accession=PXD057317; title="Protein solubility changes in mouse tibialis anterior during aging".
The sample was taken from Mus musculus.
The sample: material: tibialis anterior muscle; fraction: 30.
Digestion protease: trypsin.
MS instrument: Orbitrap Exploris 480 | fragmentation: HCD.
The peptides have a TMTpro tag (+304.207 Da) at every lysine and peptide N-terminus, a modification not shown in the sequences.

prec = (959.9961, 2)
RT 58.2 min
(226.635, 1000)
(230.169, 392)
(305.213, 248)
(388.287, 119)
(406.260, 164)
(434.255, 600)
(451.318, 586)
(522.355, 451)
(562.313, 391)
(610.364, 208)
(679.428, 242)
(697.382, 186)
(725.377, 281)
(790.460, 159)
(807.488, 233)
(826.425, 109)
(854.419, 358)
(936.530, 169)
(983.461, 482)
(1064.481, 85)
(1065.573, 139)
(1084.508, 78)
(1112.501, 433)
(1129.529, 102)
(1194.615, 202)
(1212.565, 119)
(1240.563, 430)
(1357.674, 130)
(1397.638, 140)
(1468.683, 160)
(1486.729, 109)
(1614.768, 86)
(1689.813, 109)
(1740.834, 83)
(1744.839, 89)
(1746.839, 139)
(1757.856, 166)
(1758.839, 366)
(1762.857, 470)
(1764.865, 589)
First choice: EQYEEEQEVK
P(correct): 0.99
Mods: only the fixed ones
Theoretical neutral mass: 1917.9817 Da
Mass error: -2.1 ppm
Protein match: Myosin, heavy chain 15 (Myh15, E9Q264)
Marked peaks:
| m/z | ion |
|---|---|
| 451.318 | y1 |
| 679.428 | y3 |
| 807.488 | y4 |
| 936.530 | y5 |
| 1065.573 | y6 |
| 1194.615 | y7 |
| 1357.674 | y8 |
| 434.255 | b1 |
| 562.313 | b2 |
| 725.377 | b3 |
| 854.419 | b4 |
| 983.461 | b5 |
| 1112.501 | b6 |
| 1240.563 | b7 |
| 1468.683 | b9 |
| 790.460 | y4-17 |
| 406.260 | a1 |
| 697.382 | a3 |
| 826.425 | a4 |
| 1084.508 | a6 |
| 1212.565 | a7 |
| 305.213 | whole tag |